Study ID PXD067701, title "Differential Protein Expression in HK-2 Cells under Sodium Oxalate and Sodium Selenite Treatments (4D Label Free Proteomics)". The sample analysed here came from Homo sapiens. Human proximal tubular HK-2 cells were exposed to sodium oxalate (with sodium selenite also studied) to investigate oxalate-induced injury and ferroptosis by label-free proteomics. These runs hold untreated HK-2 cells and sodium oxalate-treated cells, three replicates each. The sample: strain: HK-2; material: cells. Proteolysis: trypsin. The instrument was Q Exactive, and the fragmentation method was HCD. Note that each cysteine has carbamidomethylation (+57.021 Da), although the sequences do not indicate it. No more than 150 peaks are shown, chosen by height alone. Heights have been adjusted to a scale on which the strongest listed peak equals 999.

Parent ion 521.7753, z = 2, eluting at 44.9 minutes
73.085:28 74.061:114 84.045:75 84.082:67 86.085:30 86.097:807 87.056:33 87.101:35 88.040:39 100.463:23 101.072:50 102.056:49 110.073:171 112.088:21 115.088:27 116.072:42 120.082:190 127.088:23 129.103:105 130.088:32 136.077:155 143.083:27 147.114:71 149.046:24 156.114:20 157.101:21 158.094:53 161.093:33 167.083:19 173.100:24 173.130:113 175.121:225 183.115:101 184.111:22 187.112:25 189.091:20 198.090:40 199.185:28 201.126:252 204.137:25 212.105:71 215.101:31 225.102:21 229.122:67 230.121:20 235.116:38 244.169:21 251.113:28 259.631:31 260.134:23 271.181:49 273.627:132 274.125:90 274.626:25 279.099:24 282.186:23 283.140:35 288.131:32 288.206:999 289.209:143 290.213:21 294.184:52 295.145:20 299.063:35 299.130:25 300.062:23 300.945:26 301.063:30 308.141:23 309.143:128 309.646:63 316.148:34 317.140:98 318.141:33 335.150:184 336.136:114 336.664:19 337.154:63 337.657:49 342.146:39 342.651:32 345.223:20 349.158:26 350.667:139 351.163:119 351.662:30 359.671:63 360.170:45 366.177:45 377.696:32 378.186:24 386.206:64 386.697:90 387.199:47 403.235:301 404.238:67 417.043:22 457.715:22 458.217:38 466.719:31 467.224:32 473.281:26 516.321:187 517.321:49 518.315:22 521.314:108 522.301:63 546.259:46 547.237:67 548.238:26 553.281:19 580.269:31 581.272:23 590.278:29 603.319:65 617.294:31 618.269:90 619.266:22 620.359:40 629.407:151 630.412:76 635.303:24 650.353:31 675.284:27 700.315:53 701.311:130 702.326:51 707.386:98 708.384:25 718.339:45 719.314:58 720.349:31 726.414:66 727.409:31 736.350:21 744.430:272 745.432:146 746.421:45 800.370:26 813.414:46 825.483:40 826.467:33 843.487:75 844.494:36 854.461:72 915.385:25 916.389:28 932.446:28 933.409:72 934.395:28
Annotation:
* 175.121 = y1 +R
* 288.206 = y2 +L
* 620.359 = y5 +FQG
* 707.386 = y6 +S
* 854.461 = y7 +F
* 189.091 = b2 +ST
* 158.094 = y1-17
* 271.181 = y2-17
* 161.093 = a2
* 74.061 = immonium T
* 84.045 = immonium Q-17
* 86.097 = immonium L/I
* 101.072 = immonium Q
* 112.088 = immonium R-17
* 120.082 = immonium F
* 87.101 = immonium L/I iso1
* 289.209 = y2 iso1
* 290.213 = y2 iso2
* 708.384 = y6 iso1
Candidate sequences:
1. STFSFQGLR	98%
Calculated mass: 1041.5243 Da; Bond coverage: 5 of 8; Cleavage: one end was not made by the enzyme; Order taken from the database: S1-T2, F5-G7